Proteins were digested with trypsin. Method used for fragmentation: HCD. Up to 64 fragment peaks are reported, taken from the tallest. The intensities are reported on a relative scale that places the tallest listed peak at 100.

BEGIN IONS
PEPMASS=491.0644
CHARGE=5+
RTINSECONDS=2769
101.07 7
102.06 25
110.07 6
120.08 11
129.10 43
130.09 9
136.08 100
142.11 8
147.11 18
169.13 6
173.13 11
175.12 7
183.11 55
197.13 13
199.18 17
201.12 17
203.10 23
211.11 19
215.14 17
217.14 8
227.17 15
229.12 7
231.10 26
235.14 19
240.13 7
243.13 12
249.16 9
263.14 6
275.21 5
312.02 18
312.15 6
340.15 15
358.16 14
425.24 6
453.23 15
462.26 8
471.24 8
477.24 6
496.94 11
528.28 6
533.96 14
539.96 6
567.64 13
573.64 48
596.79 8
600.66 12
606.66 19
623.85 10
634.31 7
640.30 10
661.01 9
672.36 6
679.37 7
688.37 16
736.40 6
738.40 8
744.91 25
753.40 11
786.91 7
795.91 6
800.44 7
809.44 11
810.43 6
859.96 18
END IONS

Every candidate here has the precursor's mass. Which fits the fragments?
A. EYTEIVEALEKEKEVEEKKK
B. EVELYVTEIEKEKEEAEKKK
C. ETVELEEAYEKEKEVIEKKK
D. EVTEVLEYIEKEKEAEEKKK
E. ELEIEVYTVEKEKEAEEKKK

Candidate B.

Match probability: 0.99
Interpreted peaks:
102.06,a1
129.10,y1-H2O
130.09,y1-NH3
136.08,Y immonium
147.11,y1
201.12,a2
203.10,internal-TE-CO
211.11,b2-H2O
215.14,internal-EL-CO
229.12,b2
231.10,internal-TE
235.14,internal-YV-CO
243.13,internal-EL
263.14,internal-YV
275.21,y2
340.15,b3-H2O
358.16,b3
453.23,b4-H2O
471.24,b4
496.94,y12^3+
539.96,y13^3+
573.64,y14^3+
606.66,y15^3+
623.85,y10^2+
634.31,b5
661.01,y16^3+
679.37,y11-H2O^2+
688.37,y11^2+
736.40,y12-NH3^2+
744.91,y12^2+
786.91,b13-H2O^2+
795.91,b13^2+
800.44,y13-H2O^2+
809.44,y13^2+
859.96,y14^2+